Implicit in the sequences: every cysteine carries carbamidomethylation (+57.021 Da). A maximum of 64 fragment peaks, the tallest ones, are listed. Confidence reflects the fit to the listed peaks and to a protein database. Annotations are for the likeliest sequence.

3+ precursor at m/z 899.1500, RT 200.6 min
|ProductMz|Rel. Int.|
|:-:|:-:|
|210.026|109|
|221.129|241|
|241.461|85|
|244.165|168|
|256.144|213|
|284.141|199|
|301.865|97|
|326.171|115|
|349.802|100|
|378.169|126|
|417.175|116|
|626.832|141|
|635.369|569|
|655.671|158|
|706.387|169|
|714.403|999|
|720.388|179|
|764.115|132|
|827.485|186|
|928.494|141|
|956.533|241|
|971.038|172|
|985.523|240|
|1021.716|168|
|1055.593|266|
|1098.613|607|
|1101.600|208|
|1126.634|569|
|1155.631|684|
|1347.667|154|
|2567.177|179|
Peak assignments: 714.403 y_6, 827.485 y_7 +I, 956.533 y_8 +E, 1055.593 y_9 +V, 1126.634 y_10 +A, 928.494 b_9, 985.523 b_10 +G, 1098.613 b_11 +L, 1155.631 b_12 +G, 256.144 int PW-CO, 284.141 int PW, 326.171 int IPD
Hits:
* FGIAHAFALGLGPWMAVEIPDLIEK | probable
Mods: none
Monoisotopic mass: 2694.4244 Da
Error: +1.4 ppm
Matched intensity: 58%
Bonds covered: 9 of 24
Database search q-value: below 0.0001
Protein: Ubiquitin-fold modifier-conjugating enzyme 1 (ufc-1, Q03598)
Protein positions: 131-155
Organism: Caenorhabditis elegans

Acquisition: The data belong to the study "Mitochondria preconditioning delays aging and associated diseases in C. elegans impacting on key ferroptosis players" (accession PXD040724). The sample was obtained from Caenorhabditis elegans. Sample conditions: material: whole worms; extract: tryptic digest of worm lysate. The digesting enzyme was trypsin. Acquired on Q Exactive.